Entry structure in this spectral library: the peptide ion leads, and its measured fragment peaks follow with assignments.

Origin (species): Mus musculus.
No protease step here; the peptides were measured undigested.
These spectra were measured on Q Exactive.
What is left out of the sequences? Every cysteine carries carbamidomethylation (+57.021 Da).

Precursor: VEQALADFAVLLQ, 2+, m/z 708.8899
101.069 : 94 = imm. Q | 110.071 : 519 | 120.081 : 588 = imm. F | 126.021 : 60 | 129.102 : 553 | 130.049 : 403 = y1-NH3 | 131.081 : 89 | 136.075 : 170 | 141.101 : 46 | 147.076 : 999 = y1 |
155.081 : 78 | 157.133 : 61 | 159.076 : 53 | 159.091 : 53 | 173.128 : 47 | 185.164 : 162 = int. VL-CO | 199.180 : 85 | 201.122 : 106 = a2 | 203.102 : 82 | 213.159 : 79 = int. VL |
226.117 : 60 | 229.117 : 89 = b2 | 243.132 : 79 = y2-NH3 | 258.107 : 51 = int. EQ | 260.159 : 453 = y2 | 284.195 : 52 = int. AVL | 334.138 : 51 = int. ADF | 357.175 : 101 = b3 | 369.247 : 58 | 373.242 : 78 = y3 |
428.207 : 75 = b4 | 433.203 : 65 = int. DFAV | 499.249 : 45 | 504.243 : 63 | 538.226 : 41 | 541.295 : 97 = b5 | 546.290 : 89 | 553.304 : 84 | 612.330 : 104 = b6 | 617.326 : 111 |
636.842 : 42 | 637.332 : 58 | 654.355 : 142 | 688.361 : 45 | 717.351 : 42 | 727.354 : 98 = b7 | 767.442 : 124 | 768.433 : 59 | 772.403 : 55 | 806.425 : 58 |
816.420 : 73 | 818.446 : 46 | 828.401 : 44 | 832.380 : 43 | 864.438 : 41 | 874.426 : 117 = b8 | 927.434 : 80 | 928.457 : 48 | 945.464 : 500 = b9 | 967.539 : 40 |
1044.533 : 157 = b10 | 1045.522 : 68 | 1054.592 : 147 | 1055.572 : 48
Conf.: high, 99%

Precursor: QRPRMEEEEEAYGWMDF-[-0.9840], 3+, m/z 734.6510
110.071 : 19 | 120.081 : 406 = imm. F | 129.102 : 36 | 130.065 : 30 | 132.081 : 14 | 136.076 : 52 = imm. Y | 159.092 : 144 = imm. W | 165.102 : 51 = y1 | 187.086 : 17 | 205.102 : 23 |
207.099 : 44 | 216.113 : 18 = int. GW-CO | 235.107 : 66 = int. AY | 244.109 : 47 = int. GW | 247.074 : 38 = int. MD | 263.102 : 25 | 416.126 : 15 | 433.153 : 14 = int. WMD | 490.175 : 12 = int. GWMD | 873.383 : 12 |
927.458 : 11 | 953.389 : 11 | 983.419 : 16 | 983.939 : 10 | 1056.493 : 16 = b8 | 1185.524 : 29 = b9 | 1286.578 : 18 = a10 | 1296.543 : 15 | 1314.567 : 104 = b10 | 1357.619 : 30 = a11 |
1367.585 : 22 | 1385.604 : 179 = b11 | 1396.690 : 25 | 1467.737 : 66 | 1520.673 : 62 = a12 | 1530.644 : 23 | 1548.674 : 212 = b12 | 1561.705 : 14 | 1577.699 : 35 = a13 | 1587.672 : 46 = b13-H2O |
1605.694 : 531 = b13 | 1662.711 : 13 | 1746.762 : 48 | 1763.778 : 215 = a14 | 1773.748 : 42 = b14-H2O | 1791.774 : 379 = b14 | 1894.807 : 52 | 1922.815 : 106 = b15 | 2019.821 : 170 = b16-H2O | 2021.821 : 12 |
2037.842 : 999 = b16
Conf.: high, 99%

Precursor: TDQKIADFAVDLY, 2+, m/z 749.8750
101.068 : 241 | 102.056 : 410 | 110.072 : 309 | 115.087 : 132 | 120.066 : 215 | 120.081 : 728 = imm. F | 129.066 : 145 | 129.102 : 777 | 136.076 : 674 = imm. Y | 155.081 : 122 |
159.092 : 138 | 171.113 : 150 | 182.081 : 328 = y1 | 183.113 : 248 | 201.123 : 860 | 211.108 : 161 | 215.103 : 167 | 217.082 : 185 = b2 | 226.118 : 364 | 229.118 : 588 |
230.113 : 175 | 231.098 : 131 | 240.098 : 119 | 240.134 : 109 | 242.150 : 121 | 243.132 : 109 | 245.076 : 127 | 248.124 : 121 | 270.108 : 503 | 286.140 : 327 = int. AVD |
295.165 : 349 = y2 | 325.187 : 141 | 328.187 : 118 = int. VDL | 334.139 : 145 = int. ADF | 345.140 : 149 = b3 | 433.207 : 130 = int. DFAV | 473.240 : 155 = b4 | 481.751 : 112 | 511.250 : 109 | 513.255 : 133 |
568.317 : 113 = b5-H2O | 583.279 : 109 | 586.325 : 227 = b5 | 630.309 : 174 | 632.315 : 212 | 657.357 : 264 = b6 | 765.374 : 124 | 772.383 : 375 = b7 | 798.368 : 239 | 800.377 : 135 |
825.408 : 109 | 891.460 : 140 = a8 | 909.455 : 112 | 919.449 : 607 = b8 | 972.475 : 135 = b9-H2O | 988.510 : 126 | 990.485 : 999 = b9 | 1023.511 : 196 | 1057.487 : 160 | 1089.565 : 232 = b10 |
1169.540 : 142 | 1204.581 : 865 = b11 | 1498.279 : 366 | 1549.829 : 148
Conf.: high, 99%